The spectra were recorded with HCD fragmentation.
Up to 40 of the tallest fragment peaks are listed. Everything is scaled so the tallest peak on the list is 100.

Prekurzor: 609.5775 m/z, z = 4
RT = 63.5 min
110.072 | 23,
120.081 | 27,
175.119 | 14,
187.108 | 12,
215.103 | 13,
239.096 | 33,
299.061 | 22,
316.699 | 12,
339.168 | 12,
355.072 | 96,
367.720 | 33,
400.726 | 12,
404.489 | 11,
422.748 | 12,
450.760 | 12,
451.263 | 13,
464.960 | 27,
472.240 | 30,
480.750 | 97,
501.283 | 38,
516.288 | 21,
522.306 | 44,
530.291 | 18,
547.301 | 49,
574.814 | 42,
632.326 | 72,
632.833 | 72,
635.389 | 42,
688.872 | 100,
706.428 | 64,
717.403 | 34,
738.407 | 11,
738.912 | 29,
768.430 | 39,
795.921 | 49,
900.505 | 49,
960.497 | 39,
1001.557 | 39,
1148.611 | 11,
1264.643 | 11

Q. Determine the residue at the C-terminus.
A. Arginine, i.e. R.

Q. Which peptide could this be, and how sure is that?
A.
1. RKFDLGQDVIDFTGHALALYR [99%]

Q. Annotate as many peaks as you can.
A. {"688.872": "y_12^2", "480.750": "b_8^2", "632.833": "y_11^2+i", "632.326": "y_11^2", "706.428": "y_6", "547.301": "b_4", "795.921": "y_14^2", "900.505": "y_8", "522.306": "y_4", "574.814": "y_10^2", "635.389": "y_5", "1001.557": "y_9", "960.497": "b_8", "501.283": "y_9^2", "717.403": "b_6", "472.240": "b_8-17^2", "120.081": "imm. F", "110.072": "imm. H", "530.291": "b_9^2", "175.119": "y_1", "451.263": "y_3", "215.103": "int DV", "187.108": "int DV-28", "450.760": "y_8^2", "738.407": "y_13^2", "1148.611": "y_10"}

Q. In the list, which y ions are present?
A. y1, y3, y4, y5, y6, y8, y9, y10, y11, y12, y13 and y14.

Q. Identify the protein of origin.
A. Rab GDP dissociation inhibitor alpha (GDI1, P31150), residues 173 to 193.